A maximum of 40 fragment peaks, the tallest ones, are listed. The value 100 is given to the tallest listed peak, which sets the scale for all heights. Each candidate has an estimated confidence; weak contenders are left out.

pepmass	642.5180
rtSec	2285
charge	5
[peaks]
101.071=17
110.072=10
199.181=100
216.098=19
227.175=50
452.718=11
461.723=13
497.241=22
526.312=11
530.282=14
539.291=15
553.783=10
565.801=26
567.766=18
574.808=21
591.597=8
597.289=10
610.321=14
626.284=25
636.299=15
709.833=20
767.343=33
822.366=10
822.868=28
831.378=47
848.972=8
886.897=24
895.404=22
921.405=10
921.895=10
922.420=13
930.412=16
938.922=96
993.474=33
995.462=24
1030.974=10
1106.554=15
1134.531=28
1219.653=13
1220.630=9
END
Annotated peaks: 1134.531 [y10]; 567.766 [y10++]; 636.299 [y11++ +H]; 709.833 [y12++ +F]; 767.343 [y13++ +D]; 831.378 [y14++ +Q]; 895.404 [y15++ +Q]; 597.289 [y15+++]; 938.922 [y16++ +S]; 626.284 [y16+++]; 995.462 [y17++ +I]; 1030.974 [y18++ +A]; 227.175 [b2 +II]; 539.291 [b11++]; 574.808 [b12++ +A]; 1219.653 [b13 +A]; 610.321 [b13++]; 822.366 [y14-H2O++]; 822.868 [y14-NH3++]; 886.897 [y15-NH3++]; 930.412 [y16-NH3++]; 530.282 [b11-H2O++]; 565.801 [b12-H2O++]; 199.181 [a2]; 110.072 [H immonium]
Top hit: IILNSHSPAGSAAISQQDFHPKC(cam)STAN(deam)SRL
ID confidence: probable, 90%
Elemental formula: C136H218N42O46S | Calculated monoisotopic mass: 3207.5731 Da | Bond coverage: 11 of 29 | Observed mass: 3207.554 Da

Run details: Derived from Homo sapiens. This is a methods study that refines preparation of the anti-K-GG (di-glycine remnant) antibody for routine enrichment and quantification of ubiquitination sites. Triple-SILAC Jurkat cells were left untreated or treated with the proteasome inhibitor MG132 or the deubiquitinase inhibitor PR-619, K-GG enriched and fractionated by basic reversed-phase chromatography. Separate runs titrate the protein input amount and the amount of crosslinked antibody. Conditions of this sample: strain: Jurkat; extract: K-GG peptide immunoprecipitation; method: SILAC triple labelling (light/medium/heavy), basic reversed-phase fractionation; fraction: basic reversed-phase fraction 3. The spectra were recorded with HCD fragmentation.